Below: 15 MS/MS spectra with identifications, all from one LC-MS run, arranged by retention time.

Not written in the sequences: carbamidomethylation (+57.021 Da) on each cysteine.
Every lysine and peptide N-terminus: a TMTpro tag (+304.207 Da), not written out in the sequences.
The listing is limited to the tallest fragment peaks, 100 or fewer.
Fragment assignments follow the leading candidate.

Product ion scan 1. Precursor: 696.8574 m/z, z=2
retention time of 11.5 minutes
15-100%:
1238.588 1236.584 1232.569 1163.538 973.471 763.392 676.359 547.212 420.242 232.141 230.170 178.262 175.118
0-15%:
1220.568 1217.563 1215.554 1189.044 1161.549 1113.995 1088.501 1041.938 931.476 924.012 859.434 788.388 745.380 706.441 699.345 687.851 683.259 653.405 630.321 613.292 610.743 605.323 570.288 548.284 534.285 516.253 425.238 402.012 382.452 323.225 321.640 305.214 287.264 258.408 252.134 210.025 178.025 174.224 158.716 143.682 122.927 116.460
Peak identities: 175.118 is y1, 232.141 is y2, 305.214 is tag ion, 420.242 is b1, 534.285 is b3, 605.323 is b4, 613.292 is y6-17, 630.321 is y6, 676.359 is b5, 687.851 is precursor-18^2+, 699.345 is y7-18, 745.380 is b6-18, 763.392 is b6, 788.388 is y8, 859.434 is y9, 931.476 is b8, 973.471 is y11
Proposed sequence: DGGAASPATEGR
Estimated probability: 0.99
Close rivals: -
Modifications: only the fixed ones; Elemental formula: C50[13C]7H94N16[15N]2O22; Error: +2.6 ppm

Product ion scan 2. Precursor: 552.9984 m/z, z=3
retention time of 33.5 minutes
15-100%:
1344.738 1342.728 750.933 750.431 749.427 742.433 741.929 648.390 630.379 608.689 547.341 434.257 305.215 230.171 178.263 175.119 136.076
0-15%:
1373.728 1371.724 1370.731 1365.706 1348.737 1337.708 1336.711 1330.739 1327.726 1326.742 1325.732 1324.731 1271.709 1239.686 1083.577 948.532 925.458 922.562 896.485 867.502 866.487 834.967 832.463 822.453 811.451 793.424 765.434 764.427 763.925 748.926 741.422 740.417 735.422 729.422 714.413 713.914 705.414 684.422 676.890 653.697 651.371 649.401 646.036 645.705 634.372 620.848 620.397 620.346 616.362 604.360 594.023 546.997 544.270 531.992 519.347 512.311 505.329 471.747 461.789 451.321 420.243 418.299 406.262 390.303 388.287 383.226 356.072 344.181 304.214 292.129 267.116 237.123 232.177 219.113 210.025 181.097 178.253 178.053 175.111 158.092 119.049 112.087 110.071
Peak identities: 112.087 is immonium R-17, 158.092 is y1-17, 175.119 is y1, 305.215 is tag ion, 390.303 is a1, 418.299 is b1, 461.789 is y5^2+, 505.329 is b2, 512.311 is y6^2+, 546.997 is precursor-18^3+, 616.362 is b3-18, 620.346 is y8^2+, 620.848 is y8^2+ isotope, 634.372 is b3, 684.422 is b7^2+, 705.414 is y3-17, 735.422 is b4, 741.929 is b8^2+, 742.433 is b8^2+ isotope, 822.453 is b5, 922.562 is y5, 1239.686 is y8
Proposed sequence: LSETSIKDR
Estimated probability: 0.99
Close rivals: -
Modifications: only the fixed ones; Elemental formula: C59[13C]14H127N15[15N]4O23; Error: +1.8 ppm

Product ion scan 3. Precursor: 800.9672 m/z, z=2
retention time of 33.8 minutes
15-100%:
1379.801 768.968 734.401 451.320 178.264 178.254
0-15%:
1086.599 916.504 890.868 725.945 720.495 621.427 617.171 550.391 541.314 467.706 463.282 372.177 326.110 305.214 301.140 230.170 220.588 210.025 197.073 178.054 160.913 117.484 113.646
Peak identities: 305.214 is tag ion, 451.320 is y1, 463.282 is b2, 550.391 is y2, 621.427 is y3, 720.495 is y4, 734.401 is b5, 768.968 is precursor-64^2+, 916.504 is b7-64
Proposed sequence: GTAAEM(+15.99)VAVK
Estimated probability: 0.99
Close rivals: -
Modifications: oxidation on M6; Elemental formula: C57[13C]14H123N13[15N]4O21S; Error: +2.9 ppm

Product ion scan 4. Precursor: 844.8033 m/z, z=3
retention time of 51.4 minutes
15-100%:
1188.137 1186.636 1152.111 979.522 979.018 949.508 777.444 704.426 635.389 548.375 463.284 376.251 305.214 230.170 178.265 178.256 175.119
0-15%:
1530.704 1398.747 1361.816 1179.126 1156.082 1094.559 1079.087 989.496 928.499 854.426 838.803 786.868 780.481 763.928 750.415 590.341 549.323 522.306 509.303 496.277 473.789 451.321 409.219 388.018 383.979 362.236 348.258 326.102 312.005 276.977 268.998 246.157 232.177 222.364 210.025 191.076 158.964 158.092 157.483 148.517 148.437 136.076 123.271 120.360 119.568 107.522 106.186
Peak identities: 136.076 is immonium Y, 158.092 is y1-17, 175.119 is y1, 246.157 is y2, 305.214 is tag ion, 348.258 is a1, 376.251 is b1, 409.219 is y3, 463.284 is b2, 522.306 is y4, 548.375 is a3, 635.389 is y5, 704.426 is b5, 750.415 is y6, 763.928 is y10^2+, 777.444 is b10^2+, 838.803 is precursor-18^3+, 949.508 is b13^2+, 979.018 is y15^2+, 979.522 is y8, 1079.087 is y17^2+, 1094.559 is y9
Proposed sequence: ASIGATSNKDTQDILYAR
Estimated probability: 0.99
Close rivals: -
Modifications: only the fixed ones; Elemental formula: C97[13C]14H184N26[15N]4O36; Error: +1.6 ppm

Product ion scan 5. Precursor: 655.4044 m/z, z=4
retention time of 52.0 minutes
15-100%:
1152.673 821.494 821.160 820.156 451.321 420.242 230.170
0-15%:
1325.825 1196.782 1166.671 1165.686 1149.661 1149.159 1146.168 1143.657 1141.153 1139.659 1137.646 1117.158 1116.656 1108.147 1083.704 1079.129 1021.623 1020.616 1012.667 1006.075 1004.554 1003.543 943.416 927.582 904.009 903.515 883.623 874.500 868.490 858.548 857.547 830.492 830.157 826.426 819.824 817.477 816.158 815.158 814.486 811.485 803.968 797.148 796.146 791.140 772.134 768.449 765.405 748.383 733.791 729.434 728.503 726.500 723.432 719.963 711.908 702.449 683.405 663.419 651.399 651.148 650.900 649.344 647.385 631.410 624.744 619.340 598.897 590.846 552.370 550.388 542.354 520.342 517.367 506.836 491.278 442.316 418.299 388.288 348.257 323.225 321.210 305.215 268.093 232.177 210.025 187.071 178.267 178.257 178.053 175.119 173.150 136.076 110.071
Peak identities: 305.215 is tag ion, 420.242 is b1, 442.316 is y2^2+, 451.321 is y1, 491.278 is b2, 506.836 is y3^2+, 542.354 is y4^2+, 590.846 is b5^2+, 598.897 is y5^2+, 619.340 is b3, 647.385 is b6^2+, 650.900 is precursor-18^4+, 651.148 is precursor-17^4+, 651.399 is precursor-17^4+ isotope, 663.419 is y6^2+, 711.908 is b7^2+, 719.963 is y7^2+, 723.432 is b11^3+, 733.791 is y11^3+, 748.383 is b4, 768.449 is b8^2+, 803.968 is b9^2+, 868.490 is b10^2+, 883.623 is y2, 1012.667 is y3, 1083.704 is y4, 1196.782 is y5, 1325.825 is y6
Proposed sequence: DAQEKLELAEKK
Estimated probability: 0.99
Close rivals: -
Modifications: only the fixed ones; Elemental formula: C92[13C]28H204N20[15N]8O34; Error: +3.4 ppm

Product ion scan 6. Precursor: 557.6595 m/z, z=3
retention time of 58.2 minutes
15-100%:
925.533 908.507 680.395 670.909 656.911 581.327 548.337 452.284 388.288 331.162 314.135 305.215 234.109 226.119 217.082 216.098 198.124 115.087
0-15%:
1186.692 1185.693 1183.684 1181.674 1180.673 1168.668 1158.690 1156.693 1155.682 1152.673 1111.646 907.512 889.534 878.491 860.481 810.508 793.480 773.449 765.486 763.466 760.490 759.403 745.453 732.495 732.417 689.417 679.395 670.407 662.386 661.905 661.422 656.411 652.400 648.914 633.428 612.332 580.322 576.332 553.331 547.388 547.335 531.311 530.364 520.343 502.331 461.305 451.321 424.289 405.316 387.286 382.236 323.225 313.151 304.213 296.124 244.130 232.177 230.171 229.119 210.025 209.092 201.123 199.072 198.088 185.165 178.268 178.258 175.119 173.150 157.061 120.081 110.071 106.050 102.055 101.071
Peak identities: 101.071 is immonium Q, 102.055 is immonium E, 106.050 is y1, 120.081 is immonium F, 198.124 is int(PQ-28), 201.123 is int(EV-28), 216.098 is y2-18, 217.082 is y2-17, 226.119 is int(PQ), 229.119 is int(EV), 234.109 is y2, 305.215 is tag ion, 313.151 is y3-18, 314.135 is y3-17, 331.162 is y3, 382.236 is y4^2+, 424.289 is a1, 452.284 is b1, 520.343 is int(DK-28), 530.364 is int(KP), 548.337 is int(DK), 553.331 is a2, 581.327 is b2, 652.400 is a3, 661.422 is int(IDK), 661.905 is b6-18^2+, 662.386 is b3-18, 670.909 is b6^2+, 680.395 is b3, 745.453 is y4-18, 760.490 is int(VIDK), 763.466 is y4, 765.486 is a4, 773.449 is int(DKPQ), 793.480 is b4, 860.481 is y5-18, 878.491 is y5, 908.507 is b5
Proposed sequence: FEVIDKPQS
Estimated probability: 0.99
Close rivals: -
Modifications: only the fixed ones; Elemental formula: C64[13C]14H125N13[15N]4O22; Error: +1.8 ppm

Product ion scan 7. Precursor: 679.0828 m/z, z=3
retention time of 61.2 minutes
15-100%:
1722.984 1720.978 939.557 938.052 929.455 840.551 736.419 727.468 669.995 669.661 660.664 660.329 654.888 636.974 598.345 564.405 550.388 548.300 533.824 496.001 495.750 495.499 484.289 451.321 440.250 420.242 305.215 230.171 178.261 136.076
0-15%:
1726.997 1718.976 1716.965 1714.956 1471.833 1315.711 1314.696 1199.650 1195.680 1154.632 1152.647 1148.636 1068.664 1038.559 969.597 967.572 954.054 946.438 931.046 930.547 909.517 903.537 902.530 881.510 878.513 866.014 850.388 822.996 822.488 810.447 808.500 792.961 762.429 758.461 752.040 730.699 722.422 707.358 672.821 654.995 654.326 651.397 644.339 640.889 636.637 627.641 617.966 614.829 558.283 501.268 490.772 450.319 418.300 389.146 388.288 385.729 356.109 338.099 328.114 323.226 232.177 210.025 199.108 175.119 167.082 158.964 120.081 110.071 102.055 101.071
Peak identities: 102.055 is immonium E, 136.076 is immonium Y, 305.215 is tag ion, 420.242 is b1, 451.321 is y1, 484.289 is b3^2+, 533.824 is b4^2+, 564.405 is y2, 598.345 is b5^2+, 654.888 is b6^2+, 727.468 is y3, 736.419 is b7^2+, 792.961 is b8^2+, 808.500 is y8^2+, 840.551 is y4, 967.572 is b3, 969.597 is y5, 1068.664 is y6, 1195.680 is b5, 1471.833 is b7
Proposed sequence: DKDVELYLK
Estimated probability: 0.99
Close rivals: -
Modifications: only the fixed ones; Elemental formula: C75[13C]21H158N14[15N]6O26; Error: +4.1 ppm

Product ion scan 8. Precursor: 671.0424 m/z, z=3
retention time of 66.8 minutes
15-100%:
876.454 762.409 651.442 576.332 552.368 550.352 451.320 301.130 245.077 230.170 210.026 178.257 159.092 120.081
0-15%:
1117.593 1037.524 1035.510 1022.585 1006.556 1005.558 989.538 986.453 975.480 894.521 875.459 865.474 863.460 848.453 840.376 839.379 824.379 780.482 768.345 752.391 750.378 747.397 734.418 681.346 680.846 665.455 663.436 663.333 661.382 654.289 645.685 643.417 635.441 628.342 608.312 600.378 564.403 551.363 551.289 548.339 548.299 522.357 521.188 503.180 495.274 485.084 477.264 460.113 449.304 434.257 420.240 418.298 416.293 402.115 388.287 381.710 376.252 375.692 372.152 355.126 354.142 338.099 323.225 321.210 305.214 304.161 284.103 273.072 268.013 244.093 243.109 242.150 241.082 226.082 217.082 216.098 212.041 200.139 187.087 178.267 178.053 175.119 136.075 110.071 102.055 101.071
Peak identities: 101.071 is immonium Q, 102.055 is immonium E, 159.092 is immonium W, 216.098 is int(NE-28), 226.082 is int(NE-18), 242.150 is int(LQ), 243.109 is int(QN), 244.093 is int(NE), 301.130 is int(WN), 305.214 is tag ion, 354.142 is int(QNE-18), 372.152 is int(QNE), 420.240 is b1, 451.320 is y1, 477.264 is b2, 548.339 is a3, 552.368 is y2, 576.332 is b3, 651.442 is y3, 734.418 is a4, 762.409 is b4, 780.482 is y4, 848.453 is a5, 876.454 is b5, 894.521 is y5, 989.538 is b6, 1005.558 is y6-17, 1022.585 is y6, 1117.593 is b7
Proposed sequence: DGVWNLQNEVTK
Estimated probability: 0.99
Close rivals: -
Modifications: only the fixed ones; Elemental formula: C77[13C]14H145N19[15N]4O27; Error: +1.1 ppm

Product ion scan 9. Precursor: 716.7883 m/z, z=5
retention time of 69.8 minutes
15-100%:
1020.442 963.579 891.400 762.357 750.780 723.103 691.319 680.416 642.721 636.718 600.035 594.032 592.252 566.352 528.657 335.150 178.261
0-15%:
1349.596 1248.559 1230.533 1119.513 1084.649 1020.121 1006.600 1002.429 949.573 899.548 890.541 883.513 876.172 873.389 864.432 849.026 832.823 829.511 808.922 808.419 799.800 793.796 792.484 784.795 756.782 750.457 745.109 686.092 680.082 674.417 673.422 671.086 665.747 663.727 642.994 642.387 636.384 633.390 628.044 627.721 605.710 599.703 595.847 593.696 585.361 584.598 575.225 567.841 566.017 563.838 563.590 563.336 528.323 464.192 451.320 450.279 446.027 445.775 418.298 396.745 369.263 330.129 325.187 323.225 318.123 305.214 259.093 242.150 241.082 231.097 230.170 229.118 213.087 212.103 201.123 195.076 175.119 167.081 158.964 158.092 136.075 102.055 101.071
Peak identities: 101.071 is immonium Q, 102.055 is immonium E, 158.092 is y1-17, 175.119 is y1, 305.214 is tag ion, 318.123 is y2-17, 330.129 is int(EEA), 335.150 is y2, 369.263 is b1^2+, 464.192 is y3, 575.225 is y4-17, 592.252 is y4, 691.319 is y5, 762.357 is y6, 873.389 is y7-18, 891.400 is y7, 1002.429 is y8-18, 1020.442 is y8, 1119.513 is y9, 1230.533 is y10-18, 1248.559 is y10, 1349.596 is y11
Proposed sequence: KKM(+15.99)ESDLTQLQTEVEEAVQECR
Estimated probability: 0.90
Close rivals: -
Modifications: oxidation on M3; Elemental formula: C132[13C]21H258N34[15N]6O52S2; Error: +8.6 ppm

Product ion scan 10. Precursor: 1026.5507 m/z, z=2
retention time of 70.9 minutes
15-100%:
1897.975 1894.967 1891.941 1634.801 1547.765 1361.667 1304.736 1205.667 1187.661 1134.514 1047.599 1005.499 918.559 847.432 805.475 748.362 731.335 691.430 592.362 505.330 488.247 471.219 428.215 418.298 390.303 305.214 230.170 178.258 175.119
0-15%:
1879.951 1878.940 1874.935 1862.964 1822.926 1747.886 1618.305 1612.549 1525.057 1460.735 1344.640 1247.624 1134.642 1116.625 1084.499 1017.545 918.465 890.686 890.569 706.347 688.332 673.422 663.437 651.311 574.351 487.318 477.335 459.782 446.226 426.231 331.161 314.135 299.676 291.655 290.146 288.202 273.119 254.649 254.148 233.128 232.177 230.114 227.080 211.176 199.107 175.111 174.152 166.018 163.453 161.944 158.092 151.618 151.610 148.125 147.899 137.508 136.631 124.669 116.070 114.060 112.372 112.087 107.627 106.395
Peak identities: 112.087 is immonium R-17, 158.092 is y1-17, 175.119 is y1, 199.107 is int(PT), 273.119 is y2-17, 290.146 is y2, 305.214 is tag ion, 314.135 is int(PTD), 390.303 is a1, 418.298 is b1, 471.219 is y4-17, 477.335 is a2, 487.318 is b2-18, 488.247 is y4, 505.330 is b2, 574.351 is b3-18, 592.362 is b3, 651.311 is y5, 663.437 is a4, 673.422 is b4-18, 691.430 is b4, 731.335 is y6-17, 748.362 is y6, 805.475 is b5, 847.432 is y7, 918.465 is y8, 918.559 is b6, 1005.499 is y9, 1017.545 is precursor-18^2+, 1047.599 is b7, 1116.625 is b8-18, 1134.642 is b8, 1187.661 is b9-18, 1205.667 is b9, 1247.624 is y11, 1304.736 is b10, 1344.640 is y12-17, 1361.667 is y12, 1460.735 is y13, 1547.765 is y14, 1634.801 is y15
Proposed sequence: LSSVNLESAVPYPTDR
Estimated probability: 0.99
Close rivals: -
Modifications: only the fixed ones; Elemental formula: C84[13C]7H147N21[15N]2O30; Error: +0.4 ppm

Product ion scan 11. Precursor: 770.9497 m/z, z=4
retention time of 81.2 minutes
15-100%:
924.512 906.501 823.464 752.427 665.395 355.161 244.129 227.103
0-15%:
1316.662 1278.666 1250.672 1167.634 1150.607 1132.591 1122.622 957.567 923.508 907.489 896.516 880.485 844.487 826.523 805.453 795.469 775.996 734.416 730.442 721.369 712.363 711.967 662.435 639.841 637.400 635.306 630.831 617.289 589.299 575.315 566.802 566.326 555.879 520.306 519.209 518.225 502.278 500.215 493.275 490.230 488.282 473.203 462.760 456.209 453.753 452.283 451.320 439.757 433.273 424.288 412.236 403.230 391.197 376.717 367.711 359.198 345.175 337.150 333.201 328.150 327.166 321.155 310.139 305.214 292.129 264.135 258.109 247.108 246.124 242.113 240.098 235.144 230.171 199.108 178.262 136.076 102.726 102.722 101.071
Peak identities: 101.071 is immonium Q, 305.214 is tag ion, 433.273 is b1, 451.320 is y1, 520.306 is b2, 555.879 is y4^2+, 662.435 is y6^2+, 711.967 is y7^2+, 730.442 is b4, 775.996 is y8^2+, 826.523 is y9^2+, 844.487 is b5, 957.567 is b6, 1316.662 is b9
Proposed sequence: QSPINIDEDLTQVNVNLKK
Estimated probability: 0.90
Close rivals: -
Modifications: only the fixed ones; Elemental formula: C117[13C]21H233N29[15N]6O42; Error: -0.1 ppm

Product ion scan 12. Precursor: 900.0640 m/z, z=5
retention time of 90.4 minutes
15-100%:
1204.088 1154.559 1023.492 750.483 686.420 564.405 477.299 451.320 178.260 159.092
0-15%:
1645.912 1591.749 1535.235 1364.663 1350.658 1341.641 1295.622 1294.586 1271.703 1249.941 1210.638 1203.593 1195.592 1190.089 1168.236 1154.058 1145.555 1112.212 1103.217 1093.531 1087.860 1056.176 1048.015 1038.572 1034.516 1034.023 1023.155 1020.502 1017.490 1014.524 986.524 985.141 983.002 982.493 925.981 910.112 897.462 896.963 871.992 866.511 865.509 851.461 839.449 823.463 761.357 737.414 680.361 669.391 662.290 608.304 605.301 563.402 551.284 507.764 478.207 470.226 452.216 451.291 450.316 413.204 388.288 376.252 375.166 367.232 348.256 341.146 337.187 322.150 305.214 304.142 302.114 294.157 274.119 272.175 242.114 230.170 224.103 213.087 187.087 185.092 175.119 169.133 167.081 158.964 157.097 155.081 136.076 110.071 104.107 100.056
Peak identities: 110.071 is immonium H, 136.076 is immonium Y, 155.081 is int(GP), 157.097 is int(PS-28), 159.092 is immonium W, 167.081 is int(PS-18), 185.092 is int(PS), 213.087 is int(PD), 224.103 is int(GPS-18), 242.114 is int(GPS), 274.119 is int(DW-28), 302.114 is int(DW), 304.142 is int(PSH-18), 305.214 is tag ion, 322.150 is int(PSH), 341.146 is int(PQD), 348.256 is a1, 367.232 is y3-17^2+, 375.166 is int(PYN), 376.252 is b1, 413.204 is int(PSLD), 451.320 is y1, 477.299 is b2, 478.207 is int(HPQD), 551.284 is int(PQDPL), 564.405 is y2, 608.304 is int(PQDPLG), 662.290 is int(PSHPQD), 737.414 is b4, 750.483 is y3, 823.463 is a5, 839.449 is b12^2+, 851.461 is b5, 865.509 is y4, 866.511 is y4 isotope, 896.963 is b13^2+, 897.462 is b13^2+ isotope, 982.493 is b15^2+, 983.002 is b15^2+ isotope, 986.524 is a6, 1014.524 is b6, 1023.155 is b25^3+, 1023.492 is b25^3+ isotope, 1048.015 is b16^2+, 1112.212 is b28^3+, 1154.058 is b18^2+, 1154.559 is b18^2+ isotope, 1203.593 is b19^2+, 1204.088 is b19^2+ isotope, 1210.638 is b8, 1295.622 is b21^2+
Proposed sequence: ATPYNYPVPVRDDGNMPDVPSHPQDPLGPSLDWLK
Estimated probability: 0.99
Close rivals: -
Modifications: only the fixed ones; Elemental formula: C191[13C]14H309N47[15N]4O60S; Error: +1.5 ppm

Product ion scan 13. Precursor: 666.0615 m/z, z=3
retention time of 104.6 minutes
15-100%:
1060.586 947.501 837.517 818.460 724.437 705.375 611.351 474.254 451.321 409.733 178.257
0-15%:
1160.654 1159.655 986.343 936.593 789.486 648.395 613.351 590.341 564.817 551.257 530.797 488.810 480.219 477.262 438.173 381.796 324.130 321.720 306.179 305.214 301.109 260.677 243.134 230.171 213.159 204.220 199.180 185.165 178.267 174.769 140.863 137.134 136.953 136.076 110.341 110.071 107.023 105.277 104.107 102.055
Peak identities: 102.055 is immonium E, 185.165 is int(LV-28), 213.159 is int(LV), 243.134 is int(LE), 305.214 is tag ion, 306.179 is y2^2+, 451.321 is y1, 477.262 is b2, 611.351 is y2, 705.375 is b4, 724.437 is y3, 818.460 is b5, 837.517 is y4, 936.593 is y5, 947.501 is b6, 1060.586 is b7, 1159.655 is b8, 1160.654 is b8 isotope
Proposed sequence: GDLDLELVLLCK
Estimated probability: 0.99
Close rivals: -
Modifications: only the fixed ones; Elemental formula: C77[13C]14H156N16[15N]4O26S; Error: +2.8 ppm

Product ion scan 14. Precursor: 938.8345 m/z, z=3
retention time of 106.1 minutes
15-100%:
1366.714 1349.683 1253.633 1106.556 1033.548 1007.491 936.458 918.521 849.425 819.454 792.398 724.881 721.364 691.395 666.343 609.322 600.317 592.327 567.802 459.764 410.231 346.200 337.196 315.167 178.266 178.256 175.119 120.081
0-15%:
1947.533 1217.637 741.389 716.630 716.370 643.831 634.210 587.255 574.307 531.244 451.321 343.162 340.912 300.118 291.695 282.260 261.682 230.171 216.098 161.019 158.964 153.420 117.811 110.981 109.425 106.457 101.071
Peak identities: 101.071 is immonium Q, 120.081 is immonium F, 175.119 is y1, 216.098 is int(TN), 315.167 is int(TNV), 343.162 is int(QVD), 592.327 is b3, 691.395 is b4, 721.364 is y6, 724.881 is y14-17^2+, 792.398 is y7, 819.454 is b5, 849.425 is y8, 918.521 is b6, 936.458 is y9, 1007.491 is y10, 1033.548 is b7, 1106.556 is y11, 1217.637 is b9-18, 1253.633 is y12, 1349.683 is b10, 1366.714 is y13
Proposed sequence: GETVQVDTTNVLFVASGAFNGLDR
Estimated probability: 0.90
Close rivals: -
Modifications: only the fixed ones; Elemental formula: C117[13C]7H197N31[15N]2O41; Error: +10.5 ppm

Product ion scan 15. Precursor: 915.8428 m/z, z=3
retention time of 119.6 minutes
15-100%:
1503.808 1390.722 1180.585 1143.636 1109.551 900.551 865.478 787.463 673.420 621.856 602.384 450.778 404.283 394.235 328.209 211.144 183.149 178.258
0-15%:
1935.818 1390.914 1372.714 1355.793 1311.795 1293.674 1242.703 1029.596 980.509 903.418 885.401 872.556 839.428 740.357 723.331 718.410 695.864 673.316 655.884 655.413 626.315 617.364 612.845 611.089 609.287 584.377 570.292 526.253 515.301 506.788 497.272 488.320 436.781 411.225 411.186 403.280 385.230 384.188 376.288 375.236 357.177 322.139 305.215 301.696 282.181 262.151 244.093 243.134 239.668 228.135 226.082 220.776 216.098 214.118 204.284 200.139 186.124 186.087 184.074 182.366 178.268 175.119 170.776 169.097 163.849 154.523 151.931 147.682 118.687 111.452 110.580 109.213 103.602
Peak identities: 175.119 is y1, 183.149 is int(LP-28), 186.087 is int(AN), 186.124 is int(NV-28), 200.139 is int(NL-28), 211.144 is int(LP), 214.118 is int(NV), 216.098 is int(EN-28), 226.082 is int(EN-18), 228.135 is int(NL), 243.134 is int(LE), 244.093 is int(EN), 262.151 is y2, 282.181 is int(PLA), 305.215 is tag ion, 357.177 is int(NLE), 375.236 is y3, 376.288 is a1, 384.188 is int(PTAN), 404.283 is b1, 411.225 is int(PLAE), 488.320 is y4, 497.272 is int(PTANL), 526.253 is int(PLAED), 584.377 is b3-18, 602.384 is b3, 617.364 is y5, 626.315 is int(PTANLE), 655.413 is b4-18, 673.316 is int(PLAEDF), 673.420 is b4, 695.864 is y12^2+, 718.410 is y6, 787.463 is b5, 865.478 is y7, 872.556 is a6, 900.551 is b6, 980.509 is y8, 1029.596 is b7, 1109.551 is y9, 1143.636 is b8, 1180.585 is y10, 1242.703 is b9, 1293.674 is y11, 1355.793 is b10, 1372.714 is y12-18, 1390.722 is y12, 1503.808 is y13
Proposed sequence: VPTANLENVLPLAEDFTEILSR
Estimated probability: 0.99
Close rivals: -
Modifications: only the fixed ones; Elemental formula: C117[13C]7H202N28[15N]2O39; Error: +5.3 ppm

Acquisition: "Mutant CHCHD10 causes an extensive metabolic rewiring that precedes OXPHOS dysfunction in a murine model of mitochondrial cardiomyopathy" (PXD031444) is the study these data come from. The sample under study is from Mus musculus. The sample: material: heart. Digestion was done with trypsin. The fragmentation method was HCD, and the measurements were made on Orbitrap Fusion Lumos.